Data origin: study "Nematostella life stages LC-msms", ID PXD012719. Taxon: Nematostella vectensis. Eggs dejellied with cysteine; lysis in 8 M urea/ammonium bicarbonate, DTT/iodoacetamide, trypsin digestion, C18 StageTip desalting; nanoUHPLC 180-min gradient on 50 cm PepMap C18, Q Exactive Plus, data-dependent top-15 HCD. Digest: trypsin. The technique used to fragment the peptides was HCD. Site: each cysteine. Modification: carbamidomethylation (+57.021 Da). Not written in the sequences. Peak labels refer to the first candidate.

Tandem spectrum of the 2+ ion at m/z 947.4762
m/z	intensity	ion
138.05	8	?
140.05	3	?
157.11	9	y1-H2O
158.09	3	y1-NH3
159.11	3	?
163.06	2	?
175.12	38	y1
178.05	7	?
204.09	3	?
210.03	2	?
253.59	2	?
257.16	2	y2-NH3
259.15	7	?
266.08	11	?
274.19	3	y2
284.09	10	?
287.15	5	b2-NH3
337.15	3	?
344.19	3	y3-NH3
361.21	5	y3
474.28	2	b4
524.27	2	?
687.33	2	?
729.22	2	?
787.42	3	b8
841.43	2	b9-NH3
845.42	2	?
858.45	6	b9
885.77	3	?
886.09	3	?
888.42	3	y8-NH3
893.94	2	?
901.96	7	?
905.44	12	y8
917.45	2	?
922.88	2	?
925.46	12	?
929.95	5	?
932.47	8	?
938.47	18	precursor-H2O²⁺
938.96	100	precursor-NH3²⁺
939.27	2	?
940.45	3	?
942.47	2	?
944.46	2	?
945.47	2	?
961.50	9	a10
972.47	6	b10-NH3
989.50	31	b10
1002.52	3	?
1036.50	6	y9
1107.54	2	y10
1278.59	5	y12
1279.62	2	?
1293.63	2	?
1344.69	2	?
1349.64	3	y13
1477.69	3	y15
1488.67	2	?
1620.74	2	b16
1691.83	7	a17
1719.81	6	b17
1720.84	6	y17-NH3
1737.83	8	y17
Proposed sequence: RFLGAAGNAMPTSCVSVR
Conf.: 99%
Competing matches: n/a
Molecular formula: C79H132N26O24S2 | Share of listed intensity explained: 70% | Cleavages seen: 11 of 17 | Measured neutral mass: 1892.938 Da | Stretches of unproven order: F2-L3, G7-N8, P11-V15